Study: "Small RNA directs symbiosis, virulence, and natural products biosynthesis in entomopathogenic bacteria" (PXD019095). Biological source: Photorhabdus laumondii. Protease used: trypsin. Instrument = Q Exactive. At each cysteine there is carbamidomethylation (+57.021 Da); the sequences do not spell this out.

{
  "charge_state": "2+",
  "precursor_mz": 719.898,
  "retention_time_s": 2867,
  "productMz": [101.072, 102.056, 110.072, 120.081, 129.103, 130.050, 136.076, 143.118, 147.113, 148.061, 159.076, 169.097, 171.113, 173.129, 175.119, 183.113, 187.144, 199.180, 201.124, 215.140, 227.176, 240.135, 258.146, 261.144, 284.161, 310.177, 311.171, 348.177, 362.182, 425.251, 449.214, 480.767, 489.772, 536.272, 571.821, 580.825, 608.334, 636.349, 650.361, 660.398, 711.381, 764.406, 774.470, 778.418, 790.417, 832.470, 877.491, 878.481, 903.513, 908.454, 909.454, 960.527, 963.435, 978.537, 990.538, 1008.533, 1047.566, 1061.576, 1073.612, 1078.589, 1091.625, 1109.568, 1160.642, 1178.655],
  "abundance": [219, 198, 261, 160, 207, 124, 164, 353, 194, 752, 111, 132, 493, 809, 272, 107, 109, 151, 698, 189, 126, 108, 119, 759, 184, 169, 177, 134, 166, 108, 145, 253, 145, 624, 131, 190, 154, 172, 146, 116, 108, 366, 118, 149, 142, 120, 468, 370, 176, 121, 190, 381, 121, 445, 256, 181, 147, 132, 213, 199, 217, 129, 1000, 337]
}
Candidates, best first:
1. VASAIGHQLTLSIE | 99%
Mods: none
Calculated monoisotopic mass: 1437.7827 Da
Share of listed intensity explained: 65%
Bonds covered: 9 of 13
Protein's organism: Photorhabdus laumondii
Observed mass: 1437.781 Da
Order not shown by the fragments: V1-A2, A4-H7
Peak labels: 1160.642: b12-H2O, 173.129: internal LS-CO, 261.144: y2, 148.061: y1, 201.124: internal LS, 171.113: b2, 877.491: b9, 978.537: b10, 960.527: b10-H2O, 878.481: b9 13C, 764.406: b8, 143.118: a2, 1178.655: b12, 110.072: imm. H, 480.767: b10-H2O²⁺, 101.072: imm. Q, 1091.625: b11, 1073.612: b11-H2O, 102.056: imm. E, 580.825: b12-H2O²⁺, 215.140: internal LT, 311.171: b4-H2O, 636.349: b7, 489.772: b10²⁺, 348.177: y3, 130.050: y1-H2O, 258.146: b3, 159.076: internal AS, 187.144: internal LT-CO, 711.381: precursor-NH3²⁺, 240.135: b3-H2O, 183.113: internal LS-H2O